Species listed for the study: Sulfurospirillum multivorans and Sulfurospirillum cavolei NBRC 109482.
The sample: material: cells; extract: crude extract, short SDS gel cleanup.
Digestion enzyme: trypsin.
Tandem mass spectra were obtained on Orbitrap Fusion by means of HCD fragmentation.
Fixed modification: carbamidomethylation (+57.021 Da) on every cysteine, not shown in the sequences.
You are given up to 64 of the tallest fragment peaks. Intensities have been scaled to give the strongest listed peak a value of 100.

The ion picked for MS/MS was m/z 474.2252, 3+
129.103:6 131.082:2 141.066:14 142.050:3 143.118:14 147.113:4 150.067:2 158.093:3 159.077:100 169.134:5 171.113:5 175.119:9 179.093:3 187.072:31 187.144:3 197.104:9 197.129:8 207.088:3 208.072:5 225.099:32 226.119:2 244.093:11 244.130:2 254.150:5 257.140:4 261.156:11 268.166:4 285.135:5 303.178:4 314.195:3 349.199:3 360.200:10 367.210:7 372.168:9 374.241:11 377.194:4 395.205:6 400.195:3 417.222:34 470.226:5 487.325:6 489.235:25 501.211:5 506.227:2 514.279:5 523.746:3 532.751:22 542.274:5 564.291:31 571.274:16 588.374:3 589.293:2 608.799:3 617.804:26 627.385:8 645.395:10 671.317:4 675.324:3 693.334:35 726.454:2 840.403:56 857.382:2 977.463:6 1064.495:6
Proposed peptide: DAGISHFEFGGGAR - 99%
PTMs: none | Intensity explained: 75% | Cleavages seen: 11 of 13 | Residues whose order the peaks leave open: D1-A2, G12-A13
Annotated peaks: 143.118 [int. GI-CO] | 158.093 [y(1)-NH3] | 159.077 [a(2)] | 171.113 [int. GI] | 175.119 [y(1)] | 187.072 [b(2)] | 197.104 [int. SH-CO] | 207.088 [int. SH-H2O] | 225.099 [int. SH] | 244.093 [b(3)] | 257.140 [int. HF-CO] | 285.135 [int. HF] | 303.178 [y(3)] | 360.200 [y(4)] | 372.168 [int. SHF] | 395.205 [int. GISH] | 400.195 [y(5)-NH3] | 417.222 [y(5)] | 489.235 [y(9)^2+] | 501.211 [int. SHFE] | 523.746 [y(10)-H2O^2+] | 532.751 [y(10)^2+] | 564.291 [y(6)] | 589.293 [y(11)^2+] | 608.799 [y(12)-H2O^2+] | 617.804 [y(12)^2+] | 675.324 [y(7)-H2O] | 693.334 [y(7)] | 840.403 [y(8)] | 857.382 [b(8)] | 977.463 [y(9)] | 1064.495 [y(10)]